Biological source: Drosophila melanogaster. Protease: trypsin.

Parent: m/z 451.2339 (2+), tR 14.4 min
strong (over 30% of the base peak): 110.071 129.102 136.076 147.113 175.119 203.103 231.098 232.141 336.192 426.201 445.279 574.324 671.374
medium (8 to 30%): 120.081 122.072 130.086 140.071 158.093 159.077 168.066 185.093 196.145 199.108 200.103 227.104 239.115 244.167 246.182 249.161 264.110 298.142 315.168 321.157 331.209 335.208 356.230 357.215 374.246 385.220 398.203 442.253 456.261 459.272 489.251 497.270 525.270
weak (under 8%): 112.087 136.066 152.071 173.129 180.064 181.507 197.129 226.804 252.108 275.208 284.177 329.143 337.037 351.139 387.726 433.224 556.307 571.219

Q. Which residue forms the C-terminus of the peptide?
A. That is lysine (K).

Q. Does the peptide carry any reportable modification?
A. No.

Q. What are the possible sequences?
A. TEPEAQVK
Assignment confidence: 99%

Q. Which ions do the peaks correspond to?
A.
129.102: y1-H2O
130.086: y1-NH3
147.113: y1
203.103: a2
231.098: b2
246.182: y2
298.142: PEA internal
336.192: y6++
356.230: y3-H2O
357.215: y3-NH3
374.246: y3
426.201: PEAQ internal
445.279: y4
525.270: PEAQV internal
556.307: y5-H2O
574.324: y5
671.374: y6

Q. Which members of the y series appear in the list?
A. y1, y2, y3, y4, y5 and y6.

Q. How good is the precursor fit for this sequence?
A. The error is -2.2 ppm, given a calculated m/z of 451.2349.

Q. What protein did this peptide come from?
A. FI22814p1 (CG12288-RA, S5NID7), residues 106 to 113 (not unique: other genes encoding it, 1).

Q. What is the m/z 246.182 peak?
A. Ion: y2. m/z: 246.182. Corresponds to the last 2 residues (VK), charge 1+.